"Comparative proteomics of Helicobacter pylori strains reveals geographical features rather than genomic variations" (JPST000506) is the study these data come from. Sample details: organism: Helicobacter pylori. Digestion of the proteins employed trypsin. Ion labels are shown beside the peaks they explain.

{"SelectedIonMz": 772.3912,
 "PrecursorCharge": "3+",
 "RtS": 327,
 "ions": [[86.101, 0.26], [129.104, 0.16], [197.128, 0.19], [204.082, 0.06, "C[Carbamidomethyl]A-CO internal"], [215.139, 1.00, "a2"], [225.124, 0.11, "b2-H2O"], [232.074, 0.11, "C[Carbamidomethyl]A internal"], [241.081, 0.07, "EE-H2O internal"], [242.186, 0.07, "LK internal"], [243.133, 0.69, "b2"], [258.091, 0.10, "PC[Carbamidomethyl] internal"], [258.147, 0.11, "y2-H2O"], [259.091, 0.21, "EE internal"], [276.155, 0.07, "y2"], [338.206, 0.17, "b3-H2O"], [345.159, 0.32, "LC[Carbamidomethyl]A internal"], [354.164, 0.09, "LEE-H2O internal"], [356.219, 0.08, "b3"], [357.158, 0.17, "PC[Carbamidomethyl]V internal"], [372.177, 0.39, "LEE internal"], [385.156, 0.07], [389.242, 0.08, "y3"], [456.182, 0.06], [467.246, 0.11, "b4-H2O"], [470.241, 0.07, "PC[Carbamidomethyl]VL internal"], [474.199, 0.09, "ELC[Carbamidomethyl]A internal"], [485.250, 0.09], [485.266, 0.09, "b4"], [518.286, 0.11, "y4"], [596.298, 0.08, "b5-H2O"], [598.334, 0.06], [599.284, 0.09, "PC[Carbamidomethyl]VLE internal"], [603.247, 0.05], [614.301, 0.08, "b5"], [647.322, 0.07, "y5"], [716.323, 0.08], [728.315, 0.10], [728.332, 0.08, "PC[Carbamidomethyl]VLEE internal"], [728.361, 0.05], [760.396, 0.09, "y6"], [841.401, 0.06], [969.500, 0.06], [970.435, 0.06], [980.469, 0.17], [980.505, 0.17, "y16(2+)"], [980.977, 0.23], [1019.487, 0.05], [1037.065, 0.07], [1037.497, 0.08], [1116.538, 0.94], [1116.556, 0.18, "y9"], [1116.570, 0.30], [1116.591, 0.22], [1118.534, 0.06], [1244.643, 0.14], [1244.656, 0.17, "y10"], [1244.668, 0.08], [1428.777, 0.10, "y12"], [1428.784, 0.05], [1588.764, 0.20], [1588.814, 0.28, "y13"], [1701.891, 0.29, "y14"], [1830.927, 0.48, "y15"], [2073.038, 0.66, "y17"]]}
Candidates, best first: {"EILEELC[Carbamidomethyl]ALKPC[Carbamidomethyl]VLEEIEK": 0.50, "EILEELC[Carbamidomethyl]ALKPC[Carbamidomethyl]VLEELEK": 0.50}
Observed mass: 2314.152 Da